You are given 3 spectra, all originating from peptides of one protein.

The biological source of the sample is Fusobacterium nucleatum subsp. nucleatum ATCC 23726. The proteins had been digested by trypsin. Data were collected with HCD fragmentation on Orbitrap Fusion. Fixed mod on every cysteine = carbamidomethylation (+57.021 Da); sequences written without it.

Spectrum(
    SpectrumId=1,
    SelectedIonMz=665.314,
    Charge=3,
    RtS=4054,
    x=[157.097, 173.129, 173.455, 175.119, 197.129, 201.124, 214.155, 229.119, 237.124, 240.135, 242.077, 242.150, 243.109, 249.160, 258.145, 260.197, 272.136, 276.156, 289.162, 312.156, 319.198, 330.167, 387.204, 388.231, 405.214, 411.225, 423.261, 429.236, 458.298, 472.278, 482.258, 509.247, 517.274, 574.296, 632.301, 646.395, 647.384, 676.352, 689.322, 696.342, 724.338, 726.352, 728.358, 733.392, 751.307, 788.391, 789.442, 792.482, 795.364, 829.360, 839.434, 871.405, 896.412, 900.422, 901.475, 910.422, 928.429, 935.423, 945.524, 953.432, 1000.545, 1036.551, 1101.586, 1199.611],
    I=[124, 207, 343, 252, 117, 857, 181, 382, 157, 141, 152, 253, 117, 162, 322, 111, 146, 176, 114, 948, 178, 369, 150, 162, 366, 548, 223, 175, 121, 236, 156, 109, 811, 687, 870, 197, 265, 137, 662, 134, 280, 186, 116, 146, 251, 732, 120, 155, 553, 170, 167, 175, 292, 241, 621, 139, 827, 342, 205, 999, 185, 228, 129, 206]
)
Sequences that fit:
1. VTGNHSGAFGIGTYDEVNR (probable)
Assigned peaks:
175.119	y1
289.162	y2
388.231	y3
517.274	y4
632.301	y5
795.364	y6
896.412	y7
953.432	y8
201.124	b2
258.145	b3
509.247	b5
724.338	b8
871.405	b9
928.429	b10
910.422	b18 2+
272.136	y2-NH3
935.423	y8-H2O
240.135	b3-H2O
173.129	a2
696.342	a8
Looks chimeric with: DLTVIVDGGGQQK (2+, m/z 665.36): b2 229.119, b3 330.167, b4 429.236, y6 574.296, y7 689.322, y8 788.391, y9 901.475, y10 1000.545, y11 1101.586

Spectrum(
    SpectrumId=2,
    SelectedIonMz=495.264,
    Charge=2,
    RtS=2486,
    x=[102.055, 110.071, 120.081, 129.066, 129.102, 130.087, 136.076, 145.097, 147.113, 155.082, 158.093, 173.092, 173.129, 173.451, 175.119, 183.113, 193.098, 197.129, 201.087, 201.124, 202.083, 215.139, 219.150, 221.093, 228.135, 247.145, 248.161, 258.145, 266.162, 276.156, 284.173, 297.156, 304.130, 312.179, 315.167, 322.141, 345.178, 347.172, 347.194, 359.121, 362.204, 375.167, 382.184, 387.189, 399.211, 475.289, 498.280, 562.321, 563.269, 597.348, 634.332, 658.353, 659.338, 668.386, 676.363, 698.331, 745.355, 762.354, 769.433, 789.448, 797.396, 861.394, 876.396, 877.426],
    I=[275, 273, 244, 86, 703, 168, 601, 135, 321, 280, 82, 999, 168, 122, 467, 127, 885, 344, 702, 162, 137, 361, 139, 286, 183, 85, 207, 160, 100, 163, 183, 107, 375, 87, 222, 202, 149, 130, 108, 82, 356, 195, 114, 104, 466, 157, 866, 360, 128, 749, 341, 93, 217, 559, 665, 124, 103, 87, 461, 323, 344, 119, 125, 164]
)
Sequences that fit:
1. AEINSLNTK (probable)
Assigned peaks:
147.113	y1
248.161	y2
362.204	y3
475.289	y4
562.321	y5
676.363	y6
789.448	y7
201.087	b2
129.102	y1-H2O
130.087	y1-NH3
345.178	y3-NH3
658.353	y6-H2O
659.338	y6-NH3
173.092	a2
102.055	immonium E
Looks chimeric with: ISNLTDAEK (2+, m/z 495.76): b2 201.124, y2 276.156, b3 315.167, y3 347.194, y5 563.269, y8 877.426

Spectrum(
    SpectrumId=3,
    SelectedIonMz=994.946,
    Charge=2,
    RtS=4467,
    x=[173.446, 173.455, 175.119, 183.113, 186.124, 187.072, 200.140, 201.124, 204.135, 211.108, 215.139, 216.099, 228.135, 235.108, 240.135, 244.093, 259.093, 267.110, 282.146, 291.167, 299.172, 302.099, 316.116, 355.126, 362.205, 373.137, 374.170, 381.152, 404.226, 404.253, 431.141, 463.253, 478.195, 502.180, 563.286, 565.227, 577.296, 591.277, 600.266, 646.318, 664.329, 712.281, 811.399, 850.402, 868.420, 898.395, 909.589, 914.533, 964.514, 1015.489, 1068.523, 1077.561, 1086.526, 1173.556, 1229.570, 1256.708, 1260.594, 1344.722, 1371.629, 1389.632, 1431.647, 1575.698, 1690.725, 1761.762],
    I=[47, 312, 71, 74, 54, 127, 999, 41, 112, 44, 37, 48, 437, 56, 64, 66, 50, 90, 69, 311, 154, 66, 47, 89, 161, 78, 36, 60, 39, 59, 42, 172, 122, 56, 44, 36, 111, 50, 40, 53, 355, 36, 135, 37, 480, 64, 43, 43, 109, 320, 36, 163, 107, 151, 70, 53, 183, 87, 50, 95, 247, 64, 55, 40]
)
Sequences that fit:
1. NIADGEESSAFGFSNTASGK (confident)
Assigned peaks:
204.135	y2
291.167	y3
362.205	y4
463.253	y5
577.296	y6
664.329	y7
811.399	y8
868.420	y9
1015.489	y10
1086.526	y11
1173.556	y12
1260.594	y13
1389.632	y14
1575.698	y16
1690.725	y17
1761.762	y18
228.135	b2
299.172	b3
600.266	b6
186.124	y2-H2O
646.318	y7-H2O
850.402	y9-H2O
1068.523	y11-H2O
1371.629	y14-H2O
211.108	b2-NH3
282.146	b3-NH3
712.281	b7-NH3
200.140	a2
187.072	int AD
216.099	int NT
235.108	int FS
244.093	int ADG
259.093	int EE
302.099	int DGE
316.116	int GEE
373.137	int ADGE
374.170	int SNTA
431.141	int DGEE

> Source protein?
Hep/Hag repeat protein (HMPREF0397_0591, D5RBK6).

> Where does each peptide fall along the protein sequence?
NIADGEESSAFGFSNTASGK (73-92), VTGNHSGAFGIGTYDEVNR (131-149), AEINSLNTK (587-595).

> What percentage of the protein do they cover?
48 of 617 residues covered (8%).